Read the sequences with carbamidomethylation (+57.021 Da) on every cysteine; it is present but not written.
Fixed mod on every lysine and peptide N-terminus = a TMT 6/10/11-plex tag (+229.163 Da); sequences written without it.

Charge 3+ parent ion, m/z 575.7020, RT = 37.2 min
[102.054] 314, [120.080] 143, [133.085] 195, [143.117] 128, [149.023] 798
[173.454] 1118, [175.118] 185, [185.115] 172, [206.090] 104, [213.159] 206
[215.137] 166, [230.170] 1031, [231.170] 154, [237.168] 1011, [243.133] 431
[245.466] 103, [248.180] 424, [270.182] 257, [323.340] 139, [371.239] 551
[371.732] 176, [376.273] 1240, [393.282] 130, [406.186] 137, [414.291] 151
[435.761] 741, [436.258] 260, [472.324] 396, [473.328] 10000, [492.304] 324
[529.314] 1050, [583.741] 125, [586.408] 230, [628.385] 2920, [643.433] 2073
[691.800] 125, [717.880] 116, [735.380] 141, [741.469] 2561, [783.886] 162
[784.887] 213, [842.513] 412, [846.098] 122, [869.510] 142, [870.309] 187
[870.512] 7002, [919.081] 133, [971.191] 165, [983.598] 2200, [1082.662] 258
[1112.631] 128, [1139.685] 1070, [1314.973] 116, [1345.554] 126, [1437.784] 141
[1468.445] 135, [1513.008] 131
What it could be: {"LADVLELVGIPK": "very high"}
Mods: only the fixed ones
Molecular formula: C75[13C]8H143N15[15N]2O21
Calculated monoisotopic mass: 1724.0854 Da
Share of listed intensity explained: 80%
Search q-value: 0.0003
Residues the ladder does not order: L1-A2
Labelled peaks: y1+ (376.273), y2+ (473.328), y2++ (237.168), y3+ (586.408), y4+ (643.433), b2+ (414.291), b3+ (529.314), b4+ (628.385), b5+ (741.469), b6+ (870.512), b7+ (983.598), b8+ (1082.662), b9+ (1139.685), a6+ (842.513), VL internal (213.159), LE-CO internal (215.137), LE internal (243.133), LVG internal (270.182), immonium E (102.054), tag ion (230.170)

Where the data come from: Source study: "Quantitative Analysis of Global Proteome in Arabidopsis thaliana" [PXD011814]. Sample: Arabidopsis thaliana. Sample details: material: seedling. Proteins were digested with trypsin. For these measurements the instrument was Q Exactive and fragmentation was done by HCD.